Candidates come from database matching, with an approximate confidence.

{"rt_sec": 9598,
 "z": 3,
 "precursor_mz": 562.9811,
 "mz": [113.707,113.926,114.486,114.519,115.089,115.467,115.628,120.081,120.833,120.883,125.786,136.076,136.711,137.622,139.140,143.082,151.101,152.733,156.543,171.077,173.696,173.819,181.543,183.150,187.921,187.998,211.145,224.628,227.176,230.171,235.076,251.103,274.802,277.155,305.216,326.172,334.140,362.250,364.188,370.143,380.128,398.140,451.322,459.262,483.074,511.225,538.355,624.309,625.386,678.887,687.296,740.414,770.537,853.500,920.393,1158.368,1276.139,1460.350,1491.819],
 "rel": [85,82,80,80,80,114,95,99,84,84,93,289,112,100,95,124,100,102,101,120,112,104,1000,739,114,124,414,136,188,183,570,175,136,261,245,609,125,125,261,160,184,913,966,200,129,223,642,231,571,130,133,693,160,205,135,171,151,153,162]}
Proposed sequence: M(+15.99)SYLLLPLDSSK(+304.21)
Probability correct: 99%
Modified residues: oxidation on M1 and a TMTpro tag on K12 | Matched intensity: 63% | Backbone bonds with an ion: 9 of 11 | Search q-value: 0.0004 | Protein: Myotubularin-related protein 5 (Sbf1, Q6ZPE2) | Residues: 764-775 | Protein's organism: Mus musculus | Observed mass: 1685.921 Da
What each peak is: imm. Y = 136.076, b2-CH4SO = 171.077, internal-LP-CO = 183.150, internal-LP = 211.145, internal-LL = 227.176, b2 = 235.076, internal-SY = 251.103, internal-YL = 277.155, tag ion = 305.216, internal-PLD = 326.172, b3-CH4SO = 334.140, internal-SYL = 364.188, a3 = 370.143, b3-H2O = 380.128, b3 = 398.140, y1 = 451.322, b4 = 511.225, y2 = 538.355, b5 = 624.309, y3 = 625.386, y4 = 740.414, y5 = 853.500

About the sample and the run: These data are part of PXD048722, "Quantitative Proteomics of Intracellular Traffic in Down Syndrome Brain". Biological source: Mus musculus. The study asks whether chronic fluoxetine treatment in young adulthood changes the synaptic proteome of the cerebral cortex in the Ts65Dn Down syndrome mouse model compared with euploid littermates. Male trisomic and euploid mice received fluoxetine or water from 28 to 88 days of age (4 per group), and synaptic fractions were compared by multiplexed quantitative proteomics. Experimental condition: strain: Ts65Dn x B6C3F1 offspring; material: cerebral cortex synaptic fraction; extract: Triton-insoluble synaptic fraction. The protease here was trypsin. Source instrument: Orbitrap Fusion.